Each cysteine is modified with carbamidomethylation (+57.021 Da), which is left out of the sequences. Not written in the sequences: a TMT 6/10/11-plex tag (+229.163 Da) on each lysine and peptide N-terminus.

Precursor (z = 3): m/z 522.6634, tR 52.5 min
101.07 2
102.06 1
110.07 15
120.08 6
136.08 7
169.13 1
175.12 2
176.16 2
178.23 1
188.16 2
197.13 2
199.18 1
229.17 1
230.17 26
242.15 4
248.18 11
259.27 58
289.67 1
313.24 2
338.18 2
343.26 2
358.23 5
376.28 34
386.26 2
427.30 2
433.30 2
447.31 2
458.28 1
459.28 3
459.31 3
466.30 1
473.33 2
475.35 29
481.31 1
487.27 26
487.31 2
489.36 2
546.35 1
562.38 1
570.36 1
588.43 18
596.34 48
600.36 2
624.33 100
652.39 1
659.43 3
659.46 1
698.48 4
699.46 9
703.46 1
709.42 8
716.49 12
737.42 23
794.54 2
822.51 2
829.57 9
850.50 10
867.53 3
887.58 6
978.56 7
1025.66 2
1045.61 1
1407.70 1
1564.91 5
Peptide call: QEHILQIVK, firm
Elemental formula: C66[13C]8H126N16[15N]2O18 | Monoisotopic mass: 1564.9707 Da | Precursor error: -1.5 ppm | Matched intensity: 71% | Bonds covered: 8 of 8 | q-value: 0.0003 | Organism: Bacillus subtilis | Neutral mass: 1564.968 Da | Stretches of unproven order: none
Interpreted peaks:
624.33	b3
596.34	a3
376.28	y1
475.35	y2
487.27	b2
230.17	cleaved tag
737.42	b4
588.43	y3
110.07	imm(H)
716.49	y4
850.50	b5
699.46	y4-NH3
829.57	y5
709.42	a4
978.56	b6
358.23	b1
242.15	int LQ
698.48	y4-H2O
459.28	a2
101.07	imm(Q)
102.06	imm(E)

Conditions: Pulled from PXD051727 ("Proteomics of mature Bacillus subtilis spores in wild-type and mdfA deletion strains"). This sample is of Bacillus subtilis PY79 origin. Sample details: strain: PY79; material: mature spores; extract: high pH reversed-phase peptide fraction; fraction: 5. The peptides result from digestion with trypsin. What were the spectra measured on? Orbitrap Fusion.